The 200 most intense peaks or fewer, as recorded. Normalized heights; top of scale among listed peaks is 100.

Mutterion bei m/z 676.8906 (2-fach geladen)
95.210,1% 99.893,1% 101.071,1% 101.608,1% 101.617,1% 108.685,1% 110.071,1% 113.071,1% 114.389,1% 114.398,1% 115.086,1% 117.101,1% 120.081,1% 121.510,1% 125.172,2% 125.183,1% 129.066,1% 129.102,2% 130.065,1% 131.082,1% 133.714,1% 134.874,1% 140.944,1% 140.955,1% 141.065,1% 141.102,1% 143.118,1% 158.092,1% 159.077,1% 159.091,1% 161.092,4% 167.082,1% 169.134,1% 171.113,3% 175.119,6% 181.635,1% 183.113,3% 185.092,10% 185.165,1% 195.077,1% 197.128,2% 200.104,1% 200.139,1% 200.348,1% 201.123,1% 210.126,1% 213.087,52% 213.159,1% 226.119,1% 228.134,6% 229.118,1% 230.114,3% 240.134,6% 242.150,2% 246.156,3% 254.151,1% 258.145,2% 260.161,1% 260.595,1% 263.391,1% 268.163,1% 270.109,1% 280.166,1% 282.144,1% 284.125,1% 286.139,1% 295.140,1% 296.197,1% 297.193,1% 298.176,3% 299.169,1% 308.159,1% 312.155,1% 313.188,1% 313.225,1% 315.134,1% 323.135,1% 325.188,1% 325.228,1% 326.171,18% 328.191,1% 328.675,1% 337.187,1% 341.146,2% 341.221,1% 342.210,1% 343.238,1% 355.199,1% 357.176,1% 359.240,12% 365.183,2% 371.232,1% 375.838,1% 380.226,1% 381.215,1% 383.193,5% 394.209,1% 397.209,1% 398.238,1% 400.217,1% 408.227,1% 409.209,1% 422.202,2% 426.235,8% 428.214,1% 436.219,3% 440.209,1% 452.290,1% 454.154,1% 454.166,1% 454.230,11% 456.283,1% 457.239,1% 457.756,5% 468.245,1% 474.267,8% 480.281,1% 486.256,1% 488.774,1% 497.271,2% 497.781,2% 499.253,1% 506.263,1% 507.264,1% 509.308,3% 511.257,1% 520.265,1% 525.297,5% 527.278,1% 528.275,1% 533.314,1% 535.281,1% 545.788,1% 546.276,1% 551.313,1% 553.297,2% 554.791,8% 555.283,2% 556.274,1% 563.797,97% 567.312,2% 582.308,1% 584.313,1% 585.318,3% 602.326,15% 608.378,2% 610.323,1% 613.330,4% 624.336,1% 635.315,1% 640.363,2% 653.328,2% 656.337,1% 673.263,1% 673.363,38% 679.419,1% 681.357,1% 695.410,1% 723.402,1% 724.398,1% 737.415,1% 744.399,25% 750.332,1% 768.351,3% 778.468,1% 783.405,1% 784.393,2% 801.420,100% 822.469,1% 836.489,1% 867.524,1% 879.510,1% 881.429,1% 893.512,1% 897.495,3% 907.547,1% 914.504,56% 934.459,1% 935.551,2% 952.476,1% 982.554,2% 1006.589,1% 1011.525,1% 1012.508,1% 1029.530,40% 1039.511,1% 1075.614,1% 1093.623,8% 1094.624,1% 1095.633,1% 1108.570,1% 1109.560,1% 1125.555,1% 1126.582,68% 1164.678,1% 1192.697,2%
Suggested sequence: GTVLDVKPSPVVAA, probable
Monoisotopic mass: 1351.7711 Da | Error: -3.3 ppm | Bonds covered: 10 of 13 | Observed mass: 1351.767 Da
Interpreted peaks: 161.09 y2+ +AA, 260.16 y3+ +V, 456.28 y5+ +PV, 640.36 y7+ +PS, 867.52 y9+ +VK, 982.55 y10+ +D, 1095.63 y11+ +L, 159.08 b2+ +GT, 258.15 b3+ +V, 371.23 b4+ +L, 486.26 b5+ +D, 585.32 b6+ +V, 897.50 b9+ +KPS, 497.78 b10++ +P, 1093.62 b11+ +V, 1192.70 b12+ +V, 242.15 y3-H2O+, 525.30 y6-H2O+, 141.07 b2-H2O+, 240.13 b3-H2O+, 468.25 b5-H2O+, 567.31 b6-H2O+, 695.41 b7-H2O+, 488.77 b10-H2O++, 1075.61 b11-H2O+, 131.08 a2+, 1094.62 b11+ M+1

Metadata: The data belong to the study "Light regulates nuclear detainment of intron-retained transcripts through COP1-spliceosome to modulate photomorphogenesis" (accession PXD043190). Organism of origin: Arabidopsis thaliana. Conditions of this sample: genotype: DCS3 overexpression (HA tag); treatment: immunoprecipitation bait DCS3 (HA tag). Proteolytic enzyme: trypsin. Spectra were acquired by HCD fragmentation; the instrument was Orbitrap Fusion.